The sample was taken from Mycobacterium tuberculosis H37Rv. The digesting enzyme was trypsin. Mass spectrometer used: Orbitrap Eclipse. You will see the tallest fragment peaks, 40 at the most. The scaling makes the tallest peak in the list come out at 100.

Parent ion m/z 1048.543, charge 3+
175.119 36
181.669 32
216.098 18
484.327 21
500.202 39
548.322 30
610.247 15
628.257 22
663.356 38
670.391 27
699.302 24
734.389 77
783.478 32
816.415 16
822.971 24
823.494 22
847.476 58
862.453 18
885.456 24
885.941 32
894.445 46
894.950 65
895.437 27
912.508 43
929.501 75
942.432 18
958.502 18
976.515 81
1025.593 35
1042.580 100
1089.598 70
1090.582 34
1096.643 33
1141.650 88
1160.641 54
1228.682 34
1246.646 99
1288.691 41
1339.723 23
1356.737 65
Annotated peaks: {"175.12": "y1", "548.32": "y4", "663.36": "y5", "734.39": "y6", "847.48": "y7", "976.52": "y8", "1089.60": "y9", "1160.64": "y10", "1288.69": "y11", "894.45": "y16(2+)", "816.42": "b8", "929.50": "b9", "1042.58": "b10", "1141.65": "b11", "1228.68": "b12", "1356.74": "b13", "484.33": "y4-CH4SO", "670.39": "y6-CH4SO", "783.48": "y7-CH4SO", "958.50": "y8-H2O", "1096.64": "y10-CH4SO", "862.45": "y16-CH4SO(2+)", "885.46": "y16-H2O(2+)", "885.94": "y16-NH3(2+)", "1339.72": "b13-NH3", "216.10": "int. SQ", "500.20": "int. PDTGE", "628.26": "int. PDTGEQ", "894.95": "y16(2+) isotope"}
Match: KLGVDTDSLLVSQPDTGEQALEIADM[+15.9949]LIR
Estimated probability: 99%
Modifications: oxidation on M26; Elemental formula: C134H227N35O49S; Matched intensity: 77%; Bonds covered: 15 of 28; Protein's organism: Mycobacterium tuberculosis